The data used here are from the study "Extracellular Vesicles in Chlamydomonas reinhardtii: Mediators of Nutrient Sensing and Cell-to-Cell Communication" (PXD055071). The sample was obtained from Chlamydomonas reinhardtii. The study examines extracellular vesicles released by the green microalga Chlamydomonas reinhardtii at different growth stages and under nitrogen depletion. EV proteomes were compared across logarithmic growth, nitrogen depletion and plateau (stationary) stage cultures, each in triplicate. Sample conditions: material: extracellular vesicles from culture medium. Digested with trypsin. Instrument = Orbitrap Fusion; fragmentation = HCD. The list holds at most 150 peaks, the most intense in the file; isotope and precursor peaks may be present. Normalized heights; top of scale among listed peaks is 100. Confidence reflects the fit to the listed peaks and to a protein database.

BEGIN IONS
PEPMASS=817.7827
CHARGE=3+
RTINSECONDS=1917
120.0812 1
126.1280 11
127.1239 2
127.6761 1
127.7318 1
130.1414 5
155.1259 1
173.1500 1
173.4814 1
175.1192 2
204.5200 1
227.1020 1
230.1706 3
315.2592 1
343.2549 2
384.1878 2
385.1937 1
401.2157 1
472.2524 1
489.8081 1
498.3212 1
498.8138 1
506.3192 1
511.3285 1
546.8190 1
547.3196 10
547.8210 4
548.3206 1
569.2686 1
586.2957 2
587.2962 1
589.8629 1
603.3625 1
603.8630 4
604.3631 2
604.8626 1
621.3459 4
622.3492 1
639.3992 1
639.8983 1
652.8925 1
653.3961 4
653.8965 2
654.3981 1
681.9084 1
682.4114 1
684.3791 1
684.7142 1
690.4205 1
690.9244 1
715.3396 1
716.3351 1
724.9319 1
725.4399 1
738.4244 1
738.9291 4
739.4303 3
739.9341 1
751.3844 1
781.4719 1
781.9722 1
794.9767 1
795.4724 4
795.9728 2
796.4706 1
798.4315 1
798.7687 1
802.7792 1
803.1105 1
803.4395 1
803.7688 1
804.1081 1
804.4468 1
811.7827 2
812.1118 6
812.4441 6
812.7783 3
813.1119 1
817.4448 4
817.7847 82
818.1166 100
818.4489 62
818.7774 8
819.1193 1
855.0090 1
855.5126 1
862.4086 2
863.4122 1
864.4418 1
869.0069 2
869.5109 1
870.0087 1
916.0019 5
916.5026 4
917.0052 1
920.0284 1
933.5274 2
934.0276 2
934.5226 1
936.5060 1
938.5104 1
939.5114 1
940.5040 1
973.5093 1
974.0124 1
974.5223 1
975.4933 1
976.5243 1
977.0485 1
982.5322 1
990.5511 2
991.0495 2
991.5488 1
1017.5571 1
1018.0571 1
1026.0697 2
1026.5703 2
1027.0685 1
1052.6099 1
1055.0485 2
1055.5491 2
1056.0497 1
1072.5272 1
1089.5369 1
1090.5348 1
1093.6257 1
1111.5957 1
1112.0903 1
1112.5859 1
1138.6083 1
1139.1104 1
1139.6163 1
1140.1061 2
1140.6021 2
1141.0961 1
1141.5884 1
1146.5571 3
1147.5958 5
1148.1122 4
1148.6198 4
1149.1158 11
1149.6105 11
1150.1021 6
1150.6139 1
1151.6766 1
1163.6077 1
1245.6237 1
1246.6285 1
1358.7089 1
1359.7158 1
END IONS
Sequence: (tmt)-LYDK(tmt)DLVGNLFENAPER (0.99)
Calculated mass: 2450.3211 Da; Matched intensity: 85%; Bond coverage: 15 of 16; From protein: Large ribosomal subunit protein bL17c (CHLRE_02g108850v5, A8I3M4); Cleavage: one end was not made by the enzyme
Marked peaks:
mz,ion
818.1166,p+++ M+1
817.7847,p+++
818.4489,p+++ M+2
126.1280,tag reporter
547.3196,b5++
818.7774,p+++ M+3
812.1118,p-NH3+++
812.4441,p-NH3+++ M+1
130.1414,tag reporter
916.0019,y14++
547.8210,b5++ M+1
653.3961,b7++
916.5026,y14++ M+1
621.3459,b3+
738.9291,b9++
603.8630,b6++
795.4724,b10++
1146.5571,y10+
739.4303,b9++ M+1
812.7783,p-NH3+++ M+2
230.1706,intact tag
795.9728,b10++ M+1
653.8965,b7++ M+1
1055.5491,y16++ M+1
1055.0485,y16++
604.3631,b6++ M+1
933.5274,b12++
586.2957,y5+
175.1192,y1+
862.4086,y7+
934.0276,b12++ M+1
127.1239,tag reporter
990.5511,b13++
384.1878,y3-NH3+
991.0495,b13++ M+1
1026.0697,b14++
1026.5703,b14++ M+1
869.0069,b11++
811.7827,p-H2O+++
343.2549,b1+
917.0052,y14++ M+2
1056.0497,y16++ M+2
681.9084,b8++
1245.6237,y11+
715.3396,y6+
401.2157,y3+
869.5109,b11++ M+1
1139.6163,b16++ M+1
1139.1104,b16++
622.3492,b3+ M+1
796.4706,b10++ M+2
1358.7089,y12+
863.4122,y7+ M+1
548.3206,b5++ M+2
975.4933,y8+
974.0124,y15++ M+1
315.2592,a1+
934.5226,b12++ M+2
991.5488,b13++ M+2
739.9341,b9++ M+2
472.2524,y4+
1089.5369,y9+
813.1119,p-NH3+++ M+3
973.5093,y15++
682.4114,b8++ M+1
1027.0685,b14++ M+2
1246.6285,y11+ M+1
1359.7158,y12+ M+1
654.3981,b7++ M+2
870.0087,b11++ M+2
587.2962,y5+ M+1
604.8626,b6++ M+2
506.3192,b2+
120.0812,imm F
1090.5348,y9+ M+1
974.5223,y15++ M+2
489.8081,b4++
227.1020,PE internal
1093.6257,b5+
385.1937,y3-NH3+ M+1
1017.5571,b14-NH3++
751.3844,YDK(tmt)D internal
569.2686,y5-NH3+
1018.0571,b14-NH3++ M+1